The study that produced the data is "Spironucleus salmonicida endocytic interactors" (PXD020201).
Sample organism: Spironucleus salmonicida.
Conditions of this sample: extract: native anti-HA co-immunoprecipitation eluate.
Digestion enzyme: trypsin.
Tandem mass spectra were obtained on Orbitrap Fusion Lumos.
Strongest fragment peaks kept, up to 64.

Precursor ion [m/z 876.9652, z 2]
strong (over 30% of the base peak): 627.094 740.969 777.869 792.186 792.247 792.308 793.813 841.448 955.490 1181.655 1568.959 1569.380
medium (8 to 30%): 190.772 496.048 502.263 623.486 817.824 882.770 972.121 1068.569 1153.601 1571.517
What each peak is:
841.45 y8
955.49 y9
1068.57 y10
1181.66 y11
502.26 y5-NH3
Match: SQDQILLNPQPSLGSR [fairly high, 90%]
Mods: none | Calculated monoisotopic mass: 1751.9166 Da | Precursor mass error: -0.4 ppm | Share of listed intensity explained: 27% | Bonds covered: 4 of 15